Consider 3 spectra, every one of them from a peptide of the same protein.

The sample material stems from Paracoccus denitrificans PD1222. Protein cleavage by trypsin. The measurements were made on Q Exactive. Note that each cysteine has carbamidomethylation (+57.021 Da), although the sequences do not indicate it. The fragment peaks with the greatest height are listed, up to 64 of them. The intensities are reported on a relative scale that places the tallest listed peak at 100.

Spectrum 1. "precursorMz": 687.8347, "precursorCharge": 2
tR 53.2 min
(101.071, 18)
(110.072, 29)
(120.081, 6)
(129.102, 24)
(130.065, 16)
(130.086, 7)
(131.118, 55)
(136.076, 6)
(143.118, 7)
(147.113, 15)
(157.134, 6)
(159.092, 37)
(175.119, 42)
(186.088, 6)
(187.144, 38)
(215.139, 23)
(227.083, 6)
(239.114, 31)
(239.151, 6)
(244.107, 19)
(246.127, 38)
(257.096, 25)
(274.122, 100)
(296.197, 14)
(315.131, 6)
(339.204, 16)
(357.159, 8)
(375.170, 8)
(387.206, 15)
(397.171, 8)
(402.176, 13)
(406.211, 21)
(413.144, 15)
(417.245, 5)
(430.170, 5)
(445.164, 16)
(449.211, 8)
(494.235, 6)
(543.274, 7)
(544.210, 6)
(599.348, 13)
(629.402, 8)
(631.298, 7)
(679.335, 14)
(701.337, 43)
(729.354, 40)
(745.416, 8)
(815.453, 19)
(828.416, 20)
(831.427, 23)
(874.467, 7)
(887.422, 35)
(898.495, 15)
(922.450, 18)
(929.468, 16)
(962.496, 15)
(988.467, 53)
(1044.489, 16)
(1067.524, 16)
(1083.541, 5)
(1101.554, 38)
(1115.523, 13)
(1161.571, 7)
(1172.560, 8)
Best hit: LCLTWGTHCVK
Match confidence: 0.99
Next best: none
Annotation:
imm(H) 110.072
y(1)-18 129.102
y(1)-17 130.086
y(1) 147.113
imm(W) 159.092
a(2) 246.127
b(2) 274.122
int CLT-18 357.159
int CLT 375.170
b(3) 387.206
y(3) 406.211
y(4) 543.274
y(10)^2+ 631.298
y(6) 701.337
y(7) 887.422
y(8) 988.467
y(9)-18 1083.541
y(9) 1101.554

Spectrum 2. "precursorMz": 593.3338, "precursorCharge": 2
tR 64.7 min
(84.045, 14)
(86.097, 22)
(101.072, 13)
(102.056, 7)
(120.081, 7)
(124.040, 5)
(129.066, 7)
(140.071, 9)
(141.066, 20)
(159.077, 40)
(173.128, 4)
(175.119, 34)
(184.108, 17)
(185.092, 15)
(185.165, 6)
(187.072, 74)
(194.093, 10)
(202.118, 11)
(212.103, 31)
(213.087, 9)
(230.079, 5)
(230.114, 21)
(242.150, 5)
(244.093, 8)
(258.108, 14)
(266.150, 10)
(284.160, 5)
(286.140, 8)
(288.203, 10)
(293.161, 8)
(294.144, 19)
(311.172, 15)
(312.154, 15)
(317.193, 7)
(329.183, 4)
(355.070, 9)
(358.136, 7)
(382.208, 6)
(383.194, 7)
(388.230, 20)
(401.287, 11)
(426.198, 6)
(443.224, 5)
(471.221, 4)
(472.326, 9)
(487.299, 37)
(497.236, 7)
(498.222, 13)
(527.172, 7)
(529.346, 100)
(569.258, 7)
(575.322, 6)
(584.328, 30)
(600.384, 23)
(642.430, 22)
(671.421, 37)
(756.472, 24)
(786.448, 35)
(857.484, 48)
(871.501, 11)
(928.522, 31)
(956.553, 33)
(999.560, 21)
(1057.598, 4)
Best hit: QTVADAIVAAAR
Match confidence: 0.99
Next best: none
Annotation:
imm(Q-17) 84.045
imm(L/I) 86.097
a(1) 101.072
y(1) 175.119
a(2) 202.118
b(2)-18 212.103
b(2)-17 213.087
b(2) 230.114
int VAA 242.150
int VAD 286.140
b(3)-18 311.172
b(3)-17 312.154
y(3) 317.193
b(3) 329.183
b(4)-18 382.208
b(4)-17 383.194
y(4) 388.230
y(5) 487.299
b(5)-18 497.236
b(5)-17 498.222
b(6)-17 569.258
prec-18^2+ 584.328
y(6) 600.384
y(7) 671.421
y(8) 786.448
y(9) 857.484
y(10) 956.553
y(11) 1057.598
Apparently also in the isolation window: GEAGDNIGALLR (2+), giving b(2) 187.072, b(3) 258.108, y(2) 288.203, y(3) 401.287, y(4) 472.326, y(5) 529.346, y(6) 642.430, y(7) 756.472, y(8) 871.501, y(9) 928.522, y(10) 999.560

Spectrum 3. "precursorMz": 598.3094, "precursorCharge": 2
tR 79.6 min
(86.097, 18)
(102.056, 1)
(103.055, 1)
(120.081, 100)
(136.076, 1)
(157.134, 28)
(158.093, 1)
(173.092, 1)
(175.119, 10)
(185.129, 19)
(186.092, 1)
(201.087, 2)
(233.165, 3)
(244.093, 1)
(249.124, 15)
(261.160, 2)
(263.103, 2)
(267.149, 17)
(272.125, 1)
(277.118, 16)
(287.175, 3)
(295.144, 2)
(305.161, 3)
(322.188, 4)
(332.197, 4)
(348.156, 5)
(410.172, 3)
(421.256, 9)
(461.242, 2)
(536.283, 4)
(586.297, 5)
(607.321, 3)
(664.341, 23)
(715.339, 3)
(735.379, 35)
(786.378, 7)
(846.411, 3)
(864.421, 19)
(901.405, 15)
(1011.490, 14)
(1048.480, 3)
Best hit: ALFEAGADVFR
Match confidence: 0.99
Next best: none
Annotation:
imm(L/I) 86.097
imm(E) 102.056
imm(F) 120.081
a(2) 157.134
y(1)-17 158.093
int EA-28 173.092
y(1) 175.119
b(2) 185.129
int EA 201.087
int LF-28 233.165
int GAD 244.093
int FE-28 249.124
int LF 261.160
int FE 277.118
y(2)-17 305.161
y(2) 322.188
b(3) 332.197
int FEA 348.156
y(3) 421.256
b(4) 461.242
y(4) 536.283
y(5) 607.321
y(6) 664.341
y(7) 735.379
y(8)-18 846.411
y(8) 864.421
y(9) 1011.490

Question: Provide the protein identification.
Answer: Pyruvate kinase (Pden_2276, A1B4C4).

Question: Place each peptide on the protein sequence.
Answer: ALFEAGADVFR (25-35), QTVADAIVAAAR (351-362), LCLTWGTHCVK (408-418).

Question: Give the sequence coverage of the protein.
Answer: 7%, that is 34 of 481 residues.